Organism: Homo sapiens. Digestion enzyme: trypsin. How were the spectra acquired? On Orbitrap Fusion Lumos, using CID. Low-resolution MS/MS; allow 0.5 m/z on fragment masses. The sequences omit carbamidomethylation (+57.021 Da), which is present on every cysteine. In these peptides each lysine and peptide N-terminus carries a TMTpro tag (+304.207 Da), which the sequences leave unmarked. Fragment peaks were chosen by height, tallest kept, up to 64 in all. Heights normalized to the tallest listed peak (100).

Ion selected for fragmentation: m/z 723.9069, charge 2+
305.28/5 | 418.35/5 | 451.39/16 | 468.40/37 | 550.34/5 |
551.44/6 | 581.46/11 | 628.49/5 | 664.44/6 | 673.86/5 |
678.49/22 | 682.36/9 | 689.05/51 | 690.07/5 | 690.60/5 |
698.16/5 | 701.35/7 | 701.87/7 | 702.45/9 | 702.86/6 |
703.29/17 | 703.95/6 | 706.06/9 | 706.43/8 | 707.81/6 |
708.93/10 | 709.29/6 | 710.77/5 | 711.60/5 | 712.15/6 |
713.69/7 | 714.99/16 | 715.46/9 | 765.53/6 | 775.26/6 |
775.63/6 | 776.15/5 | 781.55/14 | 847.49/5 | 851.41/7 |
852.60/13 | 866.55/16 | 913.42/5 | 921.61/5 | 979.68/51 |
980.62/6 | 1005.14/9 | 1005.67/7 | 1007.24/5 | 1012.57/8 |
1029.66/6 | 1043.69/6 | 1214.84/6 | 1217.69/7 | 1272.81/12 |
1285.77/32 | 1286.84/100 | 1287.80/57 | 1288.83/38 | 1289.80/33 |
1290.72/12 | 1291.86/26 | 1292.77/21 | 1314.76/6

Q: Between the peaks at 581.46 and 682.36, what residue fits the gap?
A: The spacing of 100.90 matches threonine (T), whose residue mass is 101.05.

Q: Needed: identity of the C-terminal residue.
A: R, that is, arginine.

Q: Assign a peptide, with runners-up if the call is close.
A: YLTVACIFR [99%]

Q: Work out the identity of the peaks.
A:
- 305.28: y2-NH3+
- 418.35: y3-NH3+
- 468.40: b1+
- 581.46: b2+
- 664.44: b3-H2O+
- 682.36: b3+
- 714.99: precursor-H2O++
- 765.53: y6+
- 781.55: b4+
- 852.60: b5+
- 866.55: y7+
- 979.68: y8+
- 980.62: y8+ M+1
- 1012.57: b6+
- 1272.81: b8+